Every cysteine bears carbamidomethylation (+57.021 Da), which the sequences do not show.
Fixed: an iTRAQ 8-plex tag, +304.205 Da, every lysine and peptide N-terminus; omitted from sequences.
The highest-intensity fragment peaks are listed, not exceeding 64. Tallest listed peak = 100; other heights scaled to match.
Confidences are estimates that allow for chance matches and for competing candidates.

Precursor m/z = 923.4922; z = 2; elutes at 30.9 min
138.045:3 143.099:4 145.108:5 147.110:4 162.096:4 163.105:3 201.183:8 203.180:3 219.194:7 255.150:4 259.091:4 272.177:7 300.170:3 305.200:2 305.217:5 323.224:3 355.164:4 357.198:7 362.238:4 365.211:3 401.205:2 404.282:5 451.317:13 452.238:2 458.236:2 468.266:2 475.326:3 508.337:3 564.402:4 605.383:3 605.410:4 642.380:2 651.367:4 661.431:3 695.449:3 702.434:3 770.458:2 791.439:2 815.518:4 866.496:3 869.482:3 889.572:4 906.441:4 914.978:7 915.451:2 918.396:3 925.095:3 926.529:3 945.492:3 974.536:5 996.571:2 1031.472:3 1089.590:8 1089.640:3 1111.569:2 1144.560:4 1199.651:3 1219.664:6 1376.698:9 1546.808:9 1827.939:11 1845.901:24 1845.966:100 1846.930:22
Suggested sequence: GLQVLLADNDDVNR - 90%
Modifications: only the fixed ones
Chemical formula: C71[13C]7H132N23[15N]O27
Error: -10.9 ppm
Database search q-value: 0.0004
Neutral mass: 1844.970 Da
Ion assignments: 918.396 -> y8 | 1031.472 -> y9 | 1144.560 -> y10 | 362.238 -> b1 | 475.326 -> b2 | 702.434 -> b4 | 815.518 -> b5 | 914.978 -> precursor-NH3^2

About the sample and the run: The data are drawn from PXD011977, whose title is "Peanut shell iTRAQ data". Sample species: Arachis hypogaea. Conditions of this sample: run type: fraction series; material: shell; extract: high-pH reversed-phase peptide fraction; itraq channels: mixed treatment conditions. Protease: trypsin. For these measurements the instrument was TripleTOF 5600.